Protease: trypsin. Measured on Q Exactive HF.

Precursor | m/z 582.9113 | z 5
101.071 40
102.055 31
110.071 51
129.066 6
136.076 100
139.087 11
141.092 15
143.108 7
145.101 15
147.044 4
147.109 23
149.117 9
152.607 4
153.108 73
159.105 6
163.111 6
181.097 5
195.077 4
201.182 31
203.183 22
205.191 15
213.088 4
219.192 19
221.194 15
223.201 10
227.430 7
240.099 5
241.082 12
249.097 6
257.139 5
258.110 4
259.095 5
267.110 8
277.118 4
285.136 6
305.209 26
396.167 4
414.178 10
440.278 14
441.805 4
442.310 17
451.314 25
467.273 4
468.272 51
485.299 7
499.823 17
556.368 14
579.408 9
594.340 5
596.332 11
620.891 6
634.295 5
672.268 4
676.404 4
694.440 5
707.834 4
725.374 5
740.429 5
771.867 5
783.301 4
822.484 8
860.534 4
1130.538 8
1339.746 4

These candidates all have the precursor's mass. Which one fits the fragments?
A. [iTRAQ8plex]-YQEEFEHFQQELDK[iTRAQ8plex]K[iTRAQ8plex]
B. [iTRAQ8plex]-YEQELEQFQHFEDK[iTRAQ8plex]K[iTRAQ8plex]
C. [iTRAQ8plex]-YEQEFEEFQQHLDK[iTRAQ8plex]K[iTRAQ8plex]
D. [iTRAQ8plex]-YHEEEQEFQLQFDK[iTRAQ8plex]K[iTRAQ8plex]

A

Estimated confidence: confident
Assignments: 136.076 = imm(Y), 468.272 = b1, 110.071 = imm(H), 101.071 = imm(Q), 102.055 = imm(E), 305.209 = intact tag, 451.314 = y1, 499.823 = y3^2, 442.310 = y2^2, 556.368 = y4^2, 440.278 = a1, 596.332 = b2, 414.178 = internal FEH, 822.484 = y8^2, 1130.538 = b6, 267.110 = internal EH, 285.136 = internal HF, 620.891 = y5^2, 249.097 = internal EH-H2O, 771.867 = b9^2, 725.374 = b3, 634.295 = b7^2, 240.099 = internal QE-H2O, 594.340 = y9^3, 740.429 = y7-NH3^2, 257.139 = internal HF-CO, 258.110 = internal QE, 676.404 = y6-NH3^2, 396.167 = internal FEH-H2O, 707.834 = b8^2, 277.118 = internal EF